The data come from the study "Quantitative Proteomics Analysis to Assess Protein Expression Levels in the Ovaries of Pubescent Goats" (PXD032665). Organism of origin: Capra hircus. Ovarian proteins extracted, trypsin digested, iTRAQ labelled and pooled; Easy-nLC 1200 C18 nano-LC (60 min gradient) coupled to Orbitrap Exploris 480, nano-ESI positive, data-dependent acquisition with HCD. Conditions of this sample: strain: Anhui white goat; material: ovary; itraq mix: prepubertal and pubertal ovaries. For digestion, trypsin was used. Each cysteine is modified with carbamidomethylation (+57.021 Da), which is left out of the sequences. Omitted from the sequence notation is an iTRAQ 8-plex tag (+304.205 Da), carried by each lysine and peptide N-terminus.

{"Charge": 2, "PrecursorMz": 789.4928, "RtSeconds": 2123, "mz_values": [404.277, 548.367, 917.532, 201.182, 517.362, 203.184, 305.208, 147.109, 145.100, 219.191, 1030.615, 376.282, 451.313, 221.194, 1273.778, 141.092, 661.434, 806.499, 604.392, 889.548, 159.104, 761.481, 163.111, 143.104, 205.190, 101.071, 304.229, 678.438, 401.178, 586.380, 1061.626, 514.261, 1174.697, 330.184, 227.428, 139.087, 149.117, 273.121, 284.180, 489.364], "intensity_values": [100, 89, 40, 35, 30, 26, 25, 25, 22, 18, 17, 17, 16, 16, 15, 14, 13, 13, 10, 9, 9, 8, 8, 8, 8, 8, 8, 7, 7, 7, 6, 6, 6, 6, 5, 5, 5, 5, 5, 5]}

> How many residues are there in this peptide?
Number of residues: 9.

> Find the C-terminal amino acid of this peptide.
Lysine, symbol K.

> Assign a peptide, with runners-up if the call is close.
1. VISGQQLPK | firm

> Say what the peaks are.
101.071 = immonium Q, 305.208 = whole tag, 376.282 = a1, 401.178 = SGQQ internal, 404.277 = b1, 451.313 = y1, 489.364 = a2, 517.362 = b2, 548.367 = y2, 586.380 = b3-H2O, 604.392 = b3, 917.532 = b6, 1030.615 = b7, 1061.626 = y7, 1174.697 = y8

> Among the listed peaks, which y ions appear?
y1, y2, y7 and y8.